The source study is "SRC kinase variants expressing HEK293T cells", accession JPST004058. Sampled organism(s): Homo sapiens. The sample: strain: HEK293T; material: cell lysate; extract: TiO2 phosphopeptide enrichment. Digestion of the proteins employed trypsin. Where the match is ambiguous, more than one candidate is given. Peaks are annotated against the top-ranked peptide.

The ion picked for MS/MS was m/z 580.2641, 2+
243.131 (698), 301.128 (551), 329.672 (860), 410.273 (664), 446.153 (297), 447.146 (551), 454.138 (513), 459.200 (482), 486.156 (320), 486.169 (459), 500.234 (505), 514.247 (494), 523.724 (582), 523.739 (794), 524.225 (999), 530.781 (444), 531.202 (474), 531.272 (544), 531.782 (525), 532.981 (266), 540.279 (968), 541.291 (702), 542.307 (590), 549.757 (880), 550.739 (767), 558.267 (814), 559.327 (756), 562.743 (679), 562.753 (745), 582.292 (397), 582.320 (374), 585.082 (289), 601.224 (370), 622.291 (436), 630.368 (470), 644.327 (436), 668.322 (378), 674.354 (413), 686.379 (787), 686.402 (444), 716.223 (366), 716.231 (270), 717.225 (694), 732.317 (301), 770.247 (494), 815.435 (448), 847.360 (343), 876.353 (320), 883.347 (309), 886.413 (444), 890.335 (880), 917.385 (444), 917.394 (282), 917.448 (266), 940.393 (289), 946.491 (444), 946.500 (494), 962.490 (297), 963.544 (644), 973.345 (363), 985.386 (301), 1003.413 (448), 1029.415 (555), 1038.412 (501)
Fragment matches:
* 559.327 = y4
* 674.354 = y5
* 917.385 = y6
* 459.200 = y6²⁺
* 523.724 = y7²⁺
* 243.131 = b2
* 486.169 = b3
* 716.223 = b5
* 985.386 = b7
* 542.307 = y4-NH3
* 1029.415 = y7-NH3
* 531.272 = parent-H3PO4²⁺
Best match: LEY(ph)DDLRR
Match confidence: almost certain, 99%
Formula: C46H75N14O19P
Monoisotopic mass: 1158.5071 Da
Precursor mass error: +5.7 ppm
Backbone bonds with an ion: 6 of 7
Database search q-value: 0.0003
From protein: Desmoplakin (DSP, P15924)
Residues: 1729-1736
Order not shown by the fragments: L6-R7